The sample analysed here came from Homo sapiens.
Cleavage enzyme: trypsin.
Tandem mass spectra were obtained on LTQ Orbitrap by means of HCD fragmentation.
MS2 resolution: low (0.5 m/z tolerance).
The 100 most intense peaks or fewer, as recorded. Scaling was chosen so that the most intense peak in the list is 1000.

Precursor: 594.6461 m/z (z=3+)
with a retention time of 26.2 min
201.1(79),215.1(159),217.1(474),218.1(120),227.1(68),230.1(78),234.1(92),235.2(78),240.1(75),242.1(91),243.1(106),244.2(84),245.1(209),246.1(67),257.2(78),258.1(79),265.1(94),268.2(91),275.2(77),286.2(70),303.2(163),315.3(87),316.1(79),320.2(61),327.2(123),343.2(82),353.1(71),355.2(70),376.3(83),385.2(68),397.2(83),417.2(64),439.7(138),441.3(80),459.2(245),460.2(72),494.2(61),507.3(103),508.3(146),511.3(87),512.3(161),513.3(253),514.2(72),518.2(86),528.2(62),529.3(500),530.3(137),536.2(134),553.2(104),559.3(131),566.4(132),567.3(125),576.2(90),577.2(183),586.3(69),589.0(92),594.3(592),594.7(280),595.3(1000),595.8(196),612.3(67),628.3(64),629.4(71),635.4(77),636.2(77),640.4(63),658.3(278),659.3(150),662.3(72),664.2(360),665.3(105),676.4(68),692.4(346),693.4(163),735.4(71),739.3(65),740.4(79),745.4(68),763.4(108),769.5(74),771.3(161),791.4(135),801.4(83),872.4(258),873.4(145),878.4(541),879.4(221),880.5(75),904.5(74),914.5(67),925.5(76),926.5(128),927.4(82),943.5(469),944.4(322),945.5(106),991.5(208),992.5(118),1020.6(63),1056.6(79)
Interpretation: SRYEQVDLVGKMTQK (confidence 0.99)
Modifications: none
Molecular formula: C76H128N22O25S
Calculated mass: 1780.9142 Da
Precursor mass error: +1.3 ppm
Source protein: ATP-dependent RNA helicase DDX50 (DDX50, Q9BQ39)
Position in protein: 343-357
Observed mass: 1780.916 Da
Residues the ladder does not order: S1-E4, Q14-K15
Marked peaks: 878.4 is b7, 664.2 is b5, 692.4 is y6, 879.4 is b7 M+1, 991.5 is b8, 693.4 is y6 M+1, 439.7 is b7(2+), 791.4 is y7, 536.2 is b4, 992.5 is b8 M+1, 763.4 is b6, 665.3 is b5 M+1, 507.3 is y4, 518.2 is b4-H2O, 376.3 is y3, 635.4 is y5, 275.2 is y2, 904.5 is y8, 227.1 is b2-NH3